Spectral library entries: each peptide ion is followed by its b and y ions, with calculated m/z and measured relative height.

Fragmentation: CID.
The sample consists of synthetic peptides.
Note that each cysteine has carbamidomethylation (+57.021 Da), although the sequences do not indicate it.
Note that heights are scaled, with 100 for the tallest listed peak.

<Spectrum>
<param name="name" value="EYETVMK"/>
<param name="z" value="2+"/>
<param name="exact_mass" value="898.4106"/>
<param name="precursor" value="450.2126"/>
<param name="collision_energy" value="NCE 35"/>
<mass>278.153 478.269 377.222 607.312 147.113 422.156 293.113 304.160 753.312 385.691 770.375 622.272</mass>
<h>100 98 68 32 21 7 3 2 2 1 1 1</h>
<ann>"y2" "y4" "y3" "y5" "y1" "b3" "b2" "y5++" "b6" "y6++" "y6" "b5"</ann>
</Spectrum>

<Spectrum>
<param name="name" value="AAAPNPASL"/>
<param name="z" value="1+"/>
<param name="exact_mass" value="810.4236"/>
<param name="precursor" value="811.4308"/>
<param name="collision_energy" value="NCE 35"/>
<mass>598.320 669.357 593.304 680.336 387.224 425.214 522.267 501.267 740.394 311.171 290.171</mass>
<h>100 41 24 24 23 7 3 1 1 1 1</h>
<ann>"y6" "y7" "b7" "b8" "y4" "b5" "b6" "y5" "y8" "b4" "y3"</ann>
</Spectrum>

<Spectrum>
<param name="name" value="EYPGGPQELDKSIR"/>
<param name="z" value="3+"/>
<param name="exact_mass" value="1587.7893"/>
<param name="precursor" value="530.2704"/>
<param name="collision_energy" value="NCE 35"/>
<mass>648.849 600.323 543.301 601.262 293.113 571.812 651.304 504.209 430.745 175.119 447.187 366.224 252.169 503.330 375.235 288.203 309.682 730.381 390.166 731.441 618.357 707.846 729.320 860.484 607.788 1086.474 971.447 1301.601 188.121</mass>
<h>100 33 19 19 15 11 4 4 3 2 2 2 1 1 1 1 1 1 1 1 1 1 1 1 1 1 1 1 1</h>
<ann>"y12++" "y11++" "y9++" "b6" "b2" "y10++" "b12++" "b5" "y7++" "y1" "b4" "y6++" "y4++" "y4" "y3" "y2" "y5++" "y13++" "b3" "y6" "y5" "b13++" "b7" "y7" "b11++" "b10" "b9" "b12" "y3++"</ann>
</Spectrum>

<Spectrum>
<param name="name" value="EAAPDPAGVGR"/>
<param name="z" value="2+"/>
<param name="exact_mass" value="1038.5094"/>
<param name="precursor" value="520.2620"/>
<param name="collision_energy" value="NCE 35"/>
<mass>384.704 768.400 556.320 232.140 420.222 388.230 272.124 331.209 839.437 201.087 808.384 671.347 484.204 278.664 459.267 455.741 652.294 175.119 709.315 336.177 865.405 369.177 581.257</mass>
<h>100 52 34 31 30 19 11 4 4 4 4 4 3 2 1 1 1 1 1 1 1 1 1</h>
<ann>"y8++" "y8" "y6" "y2" "y9++" "y4" "b3" "y3" "y9" "b2" "b9" "y7" "b5" "y6++" "y5" "y10++" "b7" "y1" "b8" "y7++" "b10" "b4" "b6"</ann>
</Spectrum>

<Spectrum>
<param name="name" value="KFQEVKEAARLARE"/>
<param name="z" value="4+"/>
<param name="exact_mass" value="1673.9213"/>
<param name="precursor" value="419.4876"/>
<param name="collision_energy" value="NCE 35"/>
<mass>516.280 516.283 636.357 533.272 571.836 276.171 488.283 700.386 632.340 404.229 396.556 148.060 304.162 424.574 445.243 305.838 244.645 594.330 480.761 320.843 760.435 434.251 254.150 715.421 509.963 267.140 786.458 316.674 215.466 686.391 644.384 138.589 202.618 889.478 152.584 1043.596 915.501 764.441</mass>
<h>100 100 22 18 9 7 6 3 3 3 2 1 1 1 1 1 1 1 1 1 1 1 1 1 1 1 1 1 1 1 1 1 1 1 1 1 1 1</h>
<ann>"b9++" "y13+++" "y11++" "b4" "y10++" "b2" "y4" "y12++" "b5" "b3" "b10+++" "y1" "y2" "y11+++" "b7++" "y8+++" "y4++" "b10++" "b8++" "b8+++" "b6" "b11+++" "b6+++" "y6" "b13+++" "b4++" "y7" "b5++" "y5+++" "b12++" "y5" "b2++" "b3++" "b7" "y2++" "y9" "y8" "b13++"</ann>
</Spectrum>

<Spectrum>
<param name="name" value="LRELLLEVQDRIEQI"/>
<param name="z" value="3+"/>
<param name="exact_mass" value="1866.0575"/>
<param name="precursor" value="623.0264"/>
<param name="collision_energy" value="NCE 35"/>
<mass>868.489 804.459 739.938 605.346 483.803 547.832 683.396 260.160 867.530 901.474 500.775 773.415 434.269 389.203 565.296 502.287 451.241 1000.542 966.598 738.487 512.319 658.388 369.747 387.211 1129.585 399.235 270.192 799.443 1094.657 625.403 313.205</mass>
<h>100 74 39 16 11 10 10 5 4 4 4 4 4 3 2 2 2 2 2 1 1 1 1 1 1 1 1 1 1 1 1</h>
<ann>"b14++" "b13++" "b12++" "b10++" "b8++" "b9++" "b11++" "y2" "b7" "y7" "y8++" "y6" "b7++" "y3" "y9++" "y4" "y7++" "y8" "b8" "b6" "b4" "y5" "b6++" "y6++" "y9" "b3" "b2" "y13++" "b9" "b5" "b5++"</ann>
</Spectrum>

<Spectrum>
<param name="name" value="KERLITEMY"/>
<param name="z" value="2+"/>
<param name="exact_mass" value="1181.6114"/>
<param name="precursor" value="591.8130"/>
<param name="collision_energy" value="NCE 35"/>
<mass>501.276 463.244 870.504 640.414 313.122 435.756 1001.545 1054.524 925.481 543.212 182.081 414.246 741.462 527.330 371.235 442.164 769.380 656.296 258.145 320.711 264.169</mass>
<h>100 36 28 22 16 15 11 9 5 5 5 4 3 3 2 2 1 1 1 1 1</h>
<ann>"b8++" "y7++" "b7" "b5" "y2" "b7++" "b8" "y8" "y7" "y4" "y1" "b3" "b6" "b4" "b6++" "y3" "y6" "y5" "b2" "b5++" "b4++"</ann>
</Spectrum>

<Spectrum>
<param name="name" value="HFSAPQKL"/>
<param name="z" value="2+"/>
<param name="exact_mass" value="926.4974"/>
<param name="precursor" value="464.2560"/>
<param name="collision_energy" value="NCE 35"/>
<mass>668.315 643.377 285.135 443.204 790.446 260.197 485.308 796.410 398.709 556.345 540.257 372.167 243.158 270.632 334.661 395.727 388.255 222.106 132.102 322.192</mass>
<h>100 62 51 33 30 18 14 8 7 6 4 3 2 2 2 1 1 1 1 1</h>
<ann>"b6" "y6" "b2" "b4" "y7" "y2" "y4" "b7" "b7++" "y5" "b5" "b3" "y4++" "b5++" "b6++" "y7++" "y3" "b4++" "y1" "y6++"</ann>
</Spectrum>

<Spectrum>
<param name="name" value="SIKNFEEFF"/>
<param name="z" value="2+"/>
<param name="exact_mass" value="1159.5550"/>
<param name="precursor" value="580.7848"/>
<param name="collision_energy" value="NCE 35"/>
<mass>848.415 995.483 498.245 313.155 960.446 571.240 719.372 832.351 442.197 166.086 424.711 590.330 201.123 480.727 443.261 329.218 718.308 537.269 360.190 295.668 222.134</mass>
<h>100 94 69 62 49 29 29 18 12 10 10 10 9 6 6 5 3 2 1 1 1</h>
<ann>"b7" "b8" "b8++" "y2" "y7" "y4" "b6" "y6" "y3" "y1" "b7++" "b5" "b2" "y7++" "b4" "b3" "y5" "y8++" "b6++" "b5++" "b4++"</ann>
</Spectrum>

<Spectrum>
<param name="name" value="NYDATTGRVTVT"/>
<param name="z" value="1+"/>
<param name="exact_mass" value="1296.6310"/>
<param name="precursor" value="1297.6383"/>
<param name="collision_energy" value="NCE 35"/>
<mass>905.505 1178.580 879.396 1020.532 1079.512 733.420 834.468 632.373 1183.595 978.464 565.225 575.351 666.273 723.294 393.140 464.178</mass>
<h>100 24 7 6 4 2 2 2 1 1 1 1 1 1 1 1</h>
<ann>"y9" "b11" "b8" "y10" "b10" "y7" "y8" "y6" "y11" "b9" "b5" "y5" "b6" "b7" "b3" "b4"</ann>
</Spectrum>

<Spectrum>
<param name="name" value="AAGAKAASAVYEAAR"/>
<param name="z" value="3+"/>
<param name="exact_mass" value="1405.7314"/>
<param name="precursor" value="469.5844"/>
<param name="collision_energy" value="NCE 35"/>
<mass>609.299 305.153 399.727 699.378 798.447 446.236 317.193 581.299 545.780 354.687 632.836 350.193 481.259 246.156 708.367 628.341 616.817 175.119 541.309 399.235 433.722 136.074 271.140 271.158 668.354 568.807 143.081 961.510 604.325 223.622 314.674 200.103 200.121 779.405 159.100 866.437 1008.511</mass>
<h>100 70 57 54 46 45 30 23 22 22 20 18 16 10 7 4 3 3 3 2 2 2 2 2 2 1 1 1 1 1 1 1 1 1 1 1 1</h>
<ann>"y5" "y5++" "b10++" "b9" "b10" "y4" "y3" "b13++" "b12++" "y6++" "y13++" "b9++" "b11++" "y2" "y6" "b8" "b14++" "y1" "b7" "b5" "y8++" "imm(Y)" "b4" "b7++" "y14++" "y11++" "b2" "b11" "y12++" "y4++" "b8++" "b3" "b5++" "y7" "y3++" "y8" "y10"</ann>
</Spectrum>